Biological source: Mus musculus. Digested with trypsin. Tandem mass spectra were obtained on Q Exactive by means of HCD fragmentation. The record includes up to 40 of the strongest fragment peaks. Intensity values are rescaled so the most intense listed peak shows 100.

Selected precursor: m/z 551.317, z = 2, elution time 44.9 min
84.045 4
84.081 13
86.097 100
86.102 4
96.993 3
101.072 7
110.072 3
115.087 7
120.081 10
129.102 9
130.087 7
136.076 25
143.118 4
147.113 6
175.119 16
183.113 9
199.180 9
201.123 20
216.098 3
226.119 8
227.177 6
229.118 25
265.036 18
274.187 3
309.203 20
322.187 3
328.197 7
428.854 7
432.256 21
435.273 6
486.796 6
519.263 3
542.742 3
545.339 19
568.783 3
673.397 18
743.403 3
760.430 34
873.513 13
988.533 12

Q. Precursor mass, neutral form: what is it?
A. 1100.619 Da, from (m/z − 1.00728) × 2.

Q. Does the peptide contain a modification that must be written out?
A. No modification to report.

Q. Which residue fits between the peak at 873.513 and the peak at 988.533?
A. The gap is 115.020, which matches aspartate (D), residue mass 115.027.

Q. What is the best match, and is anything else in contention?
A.
1. LDLSQLGTVR, near certain

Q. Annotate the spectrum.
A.
84.045,imm Q-17
86.097,imm L/I
101.072,imm Q
175.119,y_1
201.123,a_2
216.098,int SQ
229.118,b_2
274.187,y_2
328.197,y_6-18(2+)
432.256,y_4
545.339,y_5
673.397,y_6
743.403,y_7-17
760.430,y_7
873.513,y_8
988.533,y_9

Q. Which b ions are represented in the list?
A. b2.

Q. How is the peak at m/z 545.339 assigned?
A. The peak at m/z 545.339 is the ion y_5, which here means the last 5 residues (LGTVR), charge 1+.